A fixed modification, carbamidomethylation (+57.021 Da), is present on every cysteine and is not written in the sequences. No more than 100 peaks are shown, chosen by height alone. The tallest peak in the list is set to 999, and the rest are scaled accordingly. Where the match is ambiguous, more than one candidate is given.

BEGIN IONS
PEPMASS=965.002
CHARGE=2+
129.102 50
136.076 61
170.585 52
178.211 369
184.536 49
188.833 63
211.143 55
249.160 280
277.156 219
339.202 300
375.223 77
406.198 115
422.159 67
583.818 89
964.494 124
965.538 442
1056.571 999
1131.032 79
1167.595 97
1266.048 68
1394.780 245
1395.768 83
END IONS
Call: LYEEPIQPQQAASVVEK
Estimated confidence: strong, 90%
PTMs: none; Elemental formula: C86H137N21O29; Calculated monoisotopic mass: 1927.9891 Da; Bond coverage: 5 of 16; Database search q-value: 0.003; Neutral mass: 1927.989 Da; Peptide ends: one end was not made by the enzyme
Ions assigned:
- y3, 375.223
- y10, 1056.571
- y13, 1394.780
- b2, 277.156
- b3, 406.198
- y1-H2O, 129.102
- y11-NH3, 1167.595
- y11-H2O²⁺, 583.818
- a2, 249.160
- int PI, 211.143
- int PIQ, 339.202
- int YEE, 422.159
- Imm-Y, 136.076

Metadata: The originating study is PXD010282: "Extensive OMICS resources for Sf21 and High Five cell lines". Organisms in this study: Spodoptera frugiperda and Trichoplusia ni. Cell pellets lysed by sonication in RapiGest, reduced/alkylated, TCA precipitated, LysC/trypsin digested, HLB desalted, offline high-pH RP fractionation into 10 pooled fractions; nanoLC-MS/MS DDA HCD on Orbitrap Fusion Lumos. Conditions of this sample: strain: High Five; material: cells; extract: tryptic peptides, high pH reversed-phase prefractionated; method: MaxQuant Andromeda peak list, HCD FTMS. The protein sample was treated with trypsin for digestion. These are deconvoluted peaks, so an ion of higher charge, the precursor included, can appear at its 1+ m/z.